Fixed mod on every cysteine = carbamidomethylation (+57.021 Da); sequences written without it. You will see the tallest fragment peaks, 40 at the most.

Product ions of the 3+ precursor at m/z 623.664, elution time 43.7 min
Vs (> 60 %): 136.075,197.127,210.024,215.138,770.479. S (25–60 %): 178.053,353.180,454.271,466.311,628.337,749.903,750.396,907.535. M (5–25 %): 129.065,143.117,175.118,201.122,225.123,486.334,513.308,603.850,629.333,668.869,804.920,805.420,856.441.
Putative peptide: EIQYEGELHNAVLVVR
Probability correct: 90%
Monoisotopic mass: 1867.9792 Da
Explained intensity: 55%
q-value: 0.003
Source protein: Terpene synthase (RAM_06720, A0A9R0U6P5)
Residues: 612-627
Peak labels:
136.075  immonium Y
175.118  y1
215.138  a2
225.123  b2-H2O
353.180  b3-H2O
454.271  y8++
486.334  y4
603.850  y11++
749.903  y13++
770.479  y7
804.920  y14-H2O++
805.420  y14-NH3++
907.535  y8

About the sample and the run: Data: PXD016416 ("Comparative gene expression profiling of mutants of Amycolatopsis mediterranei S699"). Sampled organism(s): Amycolatopsis mediterranei S699. Cells lysed in SDS/DTT buffer with heat-freeze cycles and bead beating, acetone/TCA precipitation, trypsin digestion (in-solution or in-gel), nanoLC C18 reversed-phase with data-dependent MS/MS on an Orbitrap. Peptides were produced with trypsin as the protease. Which instrument? Q Exactive.